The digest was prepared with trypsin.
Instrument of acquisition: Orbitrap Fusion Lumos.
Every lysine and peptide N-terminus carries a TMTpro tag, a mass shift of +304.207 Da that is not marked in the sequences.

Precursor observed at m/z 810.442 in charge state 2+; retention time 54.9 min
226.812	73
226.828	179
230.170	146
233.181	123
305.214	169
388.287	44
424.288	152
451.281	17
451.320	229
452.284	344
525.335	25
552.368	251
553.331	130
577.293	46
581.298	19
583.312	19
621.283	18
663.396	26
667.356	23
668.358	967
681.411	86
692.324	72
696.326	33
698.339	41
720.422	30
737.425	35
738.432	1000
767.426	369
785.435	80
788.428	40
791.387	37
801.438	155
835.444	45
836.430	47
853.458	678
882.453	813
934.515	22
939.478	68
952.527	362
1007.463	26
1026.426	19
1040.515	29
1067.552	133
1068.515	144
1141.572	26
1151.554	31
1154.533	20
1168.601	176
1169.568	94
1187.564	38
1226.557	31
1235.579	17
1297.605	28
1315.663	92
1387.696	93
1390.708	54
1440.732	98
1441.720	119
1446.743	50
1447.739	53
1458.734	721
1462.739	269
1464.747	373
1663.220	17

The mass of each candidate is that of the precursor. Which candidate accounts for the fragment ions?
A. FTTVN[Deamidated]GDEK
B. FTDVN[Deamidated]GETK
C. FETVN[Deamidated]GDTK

B (FTDVN[Deamidated]GETK).

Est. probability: 99%
Peak labels: 738.432: y4, 668.358: b3, 882.453: b5, 853.458: y5, 767.426: b4, 952.527: y6, 452.284: b1, 552.368: y2, 451.320: y1, 1168.601: y8, 305.214: cleaved tag, 801.438: prec-18^2, 424.288: a1, 1068.515: b7, 1067.552: y7, 553.331: b2, 1169.568: b8, 681.411: y3, 939.478: b6, 836.430: y5-17, 835.444: y5-18, 1151.554: b8-18, 720.422: y4-18, 1141.572: a8, 663.396: y3-18, 525.335: a2, 934.515: y6-18